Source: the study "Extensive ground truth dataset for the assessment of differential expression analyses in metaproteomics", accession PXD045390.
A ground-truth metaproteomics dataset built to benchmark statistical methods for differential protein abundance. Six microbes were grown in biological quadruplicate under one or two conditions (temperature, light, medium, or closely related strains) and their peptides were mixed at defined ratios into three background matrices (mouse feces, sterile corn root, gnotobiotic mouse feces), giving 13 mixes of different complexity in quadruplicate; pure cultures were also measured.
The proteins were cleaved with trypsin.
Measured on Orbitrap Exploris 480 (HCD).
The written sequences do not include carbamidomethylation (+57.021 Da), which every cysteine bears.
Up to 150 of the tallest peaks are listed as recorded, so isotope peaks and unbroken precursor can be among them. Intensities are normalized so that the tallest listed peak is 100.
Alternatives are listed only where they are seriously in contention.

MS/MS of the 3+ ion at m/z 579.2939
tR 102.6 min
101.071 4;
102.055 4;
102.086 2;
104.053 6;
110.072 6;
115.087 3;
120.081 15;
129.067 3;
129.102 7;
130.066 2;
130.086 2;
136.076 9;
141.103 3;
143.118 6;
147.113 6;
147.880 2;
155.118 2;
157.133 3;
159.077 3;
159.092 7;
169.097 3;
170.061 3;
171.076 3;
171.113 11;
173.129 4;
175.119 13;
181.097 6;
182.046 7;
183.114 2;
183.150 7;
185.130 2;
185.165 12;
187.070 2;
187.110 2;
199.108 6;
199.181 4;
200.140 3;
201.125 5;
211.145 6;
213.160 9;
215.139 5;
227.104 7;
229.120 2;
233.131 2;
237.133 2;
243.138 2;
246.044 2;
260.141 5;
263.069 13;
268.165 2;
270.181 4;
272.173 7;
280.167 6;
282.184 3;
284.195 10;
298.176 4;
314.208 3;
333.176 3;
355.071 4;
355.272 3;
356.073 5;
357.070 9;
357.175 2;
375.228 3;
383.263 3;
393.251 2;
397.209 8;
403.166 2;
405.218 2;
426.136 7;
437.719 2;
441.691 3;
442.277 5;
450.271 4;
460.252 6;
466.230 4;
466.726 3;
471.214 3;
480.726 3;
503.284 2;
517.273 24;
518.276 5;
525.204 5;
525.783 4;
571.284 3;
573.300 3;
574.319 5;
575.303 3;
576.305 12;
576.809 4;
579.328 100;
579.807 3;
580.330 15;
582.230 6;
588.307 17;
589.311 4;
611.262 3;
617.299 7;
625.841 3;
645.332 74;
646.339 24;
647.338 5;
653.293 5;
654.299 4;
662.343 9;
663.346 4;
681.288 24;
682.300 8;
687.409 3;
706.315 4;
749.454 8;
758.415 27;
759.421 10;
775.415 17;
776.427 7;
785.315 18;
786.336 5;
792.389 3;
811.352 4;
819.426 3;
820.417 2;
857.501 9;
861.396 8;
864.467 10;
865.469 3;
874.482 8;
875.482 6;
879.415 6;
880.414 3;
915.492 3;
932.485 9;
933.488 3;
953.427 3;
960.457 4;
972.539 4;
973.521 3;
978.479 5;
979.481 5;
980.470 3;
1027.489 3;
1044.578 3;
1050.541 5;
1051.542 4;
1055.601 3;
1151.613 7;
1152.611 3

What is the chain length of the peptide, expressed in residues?
17 amino acid residues.

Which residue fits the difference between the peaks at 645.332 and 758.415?
The match is leucine or isoleucine (L/I): gap 113.083, residue mass 113.084.

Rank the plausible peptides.
DM(ox)YVGVPTVIGAGGVER (prob. 0.99)

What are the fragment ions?
102.055 [imm. E], 104.053 [imm. M], 136.076 [imm. Y], 175.119 [y1], 263.069 [b2], 270.181 [internal-VIG], 280.167 [internal-VPT-H2O], 298.176 [internal-VPT], 314.208 [internal-TVI], 426.136 [b3], 460.252 [y4], 517.273 [y5], 518.276 [y5 iso1], 525.204 [b4], 571.284 [y6-NH3], 573.300 [prec-H2O+++], 582.230 [b5], 588.307 [y6], 589.311 [y6 iso1], 645.332 [y7], 646.339 [y7 iso1], 647.338 [y7 iso2], 653.293 [a6], 654.299 [a6 iso1], 681.288 [b6], 758.415 [y8], 759.421 [y8 iso1], 857.501 [y9], 861.396 [b8-H2O], 960.457 [b9-H2O], 978.479 [b9], 979.481 [b9 iso1], 1055.601 [y11]

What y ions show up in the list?
y1, y4, y5, y6, y7, y8, y9 and y11.